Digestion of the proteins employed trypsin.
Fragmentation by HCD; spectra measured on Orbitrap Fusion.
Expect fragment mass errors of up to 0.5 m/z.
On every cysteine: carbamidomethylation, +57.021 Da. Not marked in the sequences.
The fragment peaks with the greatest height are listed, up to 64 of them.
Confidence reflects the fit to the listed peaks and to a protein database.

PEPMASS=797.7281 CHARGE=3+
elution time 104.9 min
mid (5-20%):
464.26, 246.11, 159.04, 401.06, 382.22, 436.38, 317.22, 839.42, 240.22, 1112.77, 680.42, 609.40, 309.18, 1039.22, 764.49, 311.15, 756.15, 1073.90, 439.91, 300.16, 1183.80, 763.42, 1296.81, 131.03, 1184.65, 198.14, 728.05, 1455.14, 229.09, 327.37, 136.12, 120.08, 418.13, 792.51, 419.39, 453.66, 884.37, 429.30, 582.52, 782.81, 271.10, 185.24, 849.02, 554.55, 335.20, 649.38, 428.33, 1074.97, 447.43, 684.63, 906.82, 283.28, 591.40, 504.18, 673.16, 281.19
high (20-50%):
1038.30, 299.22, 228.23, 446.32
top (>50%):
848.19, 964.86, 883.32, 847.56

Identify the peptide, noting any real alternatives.
TGSAFYAPAASAIAMAESYLRDK
How sure: 99%

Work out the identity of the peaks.
y18++ 964.86; y17++ 883.32; y16++ 847.56; y19++ 1038.30; b4-H2O 299.22; b3-H2O 228.23; b5-H2O 446.32; b5 464.26; b3 246.11; b2 159.04; b4 317.22; y9 1112.77; b7-H2O 680.42; b6-H2O 609.40; y6-NH3 or y22+++ 764.49; y20++ 1073.90; y10 1183.80; y14++ or y6-H2O 763.42; y11 1296.81; a2 131.03; y10 M+1 1184.65; y13++ 728.05; imm Y 136.12; imm F 120.08; y3 418.13; b5-H2O M+1 447.43; y12++ 684.63